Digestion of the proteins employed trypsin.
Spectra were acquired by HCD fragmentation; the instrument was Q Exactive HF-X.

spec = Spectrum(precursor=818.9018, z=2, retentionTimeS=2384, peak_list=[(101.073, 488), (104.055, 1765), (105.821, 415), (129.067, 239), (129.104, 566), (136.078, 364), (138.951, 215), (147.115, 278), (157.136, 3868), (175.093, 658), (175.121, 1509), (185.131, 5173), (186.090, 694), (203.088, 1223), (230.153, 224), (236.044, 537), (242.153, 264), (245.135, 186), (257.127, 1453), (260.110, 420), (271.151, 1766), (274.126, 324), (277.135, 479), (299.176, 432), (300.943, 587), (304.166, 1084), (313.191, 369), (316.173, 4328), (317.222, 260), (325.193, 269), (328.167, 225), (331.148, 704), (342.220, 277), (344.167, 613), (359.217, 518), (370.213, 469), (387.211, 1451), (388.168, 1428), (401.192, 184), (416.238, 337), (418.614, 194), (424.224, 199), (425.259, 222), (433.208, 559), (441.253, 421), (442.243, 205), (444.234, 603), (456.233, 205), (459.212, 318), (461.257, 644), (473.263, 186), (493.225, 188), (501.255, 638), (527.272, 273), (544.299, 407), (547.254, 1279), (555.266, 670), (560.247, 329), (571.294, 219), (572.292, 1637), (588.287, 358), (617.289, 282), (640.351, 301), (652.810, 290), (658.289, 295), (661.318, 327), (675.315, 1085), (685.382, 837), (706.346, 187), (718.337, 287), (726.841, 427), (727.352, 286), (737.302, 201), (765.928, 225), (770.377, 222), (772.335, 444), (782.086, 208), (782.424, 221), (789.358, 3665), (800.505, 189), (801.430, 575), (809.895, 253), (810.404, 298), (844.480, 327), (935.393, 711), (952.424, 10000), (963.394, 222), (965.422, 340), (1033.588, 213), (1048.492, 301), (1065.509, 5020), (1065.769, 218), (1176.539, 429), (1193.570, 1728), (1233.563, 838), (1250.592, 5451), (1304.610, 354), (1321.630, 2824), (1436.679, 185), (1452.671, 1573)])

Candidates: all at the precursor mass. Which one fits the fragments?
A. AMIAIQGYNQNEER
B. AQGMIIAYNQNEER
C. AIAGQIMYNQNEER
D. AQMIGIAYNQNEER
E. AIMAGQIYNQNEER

Answer: E

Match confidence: 99%
Ions assigned: y1 175.12, y2 304.17, y3 433.21, y4 547.25, y5 675.32, y6 789.36, y7 952.42, y8 1065.51, y9 1193.57, y10 1250.59, y11 1321.63, y11++ 661.32, y12 1452.67, y12++ 726.84, b2 185.13, b3 316.17, b4 387.21, b5 444.23, b6 572.29, b7 685.38, y5-NH3 658.29, y6-NH3 772.34, y7-NH3 935.39, y8-NH3 1048.49, y9-NH3 1176.54, y9-H2O++ 588.29, y10-NH3 1233.56, y10-NH3++ 617.29, y11-NH3 1304.61, y11-NH3++ 652.81, b6-NH3 555.27, a2 157.14, a4 359.22, a5 416.24, a6 544.30, prec-H2O++ 809.90, int. AG 129.07, int. MA-CO 175.09, int. GQ 186.09, int. MA 203.09, int. QI 242.15, int. IM 245.14, int. AGQ 257.13, int. MAG 260.11, int. GQI 299.18, int. AGQI 370.21, int. MAGQ 388.17, immonium Q 101.07, immonium M 104.06, immonium Y 136.08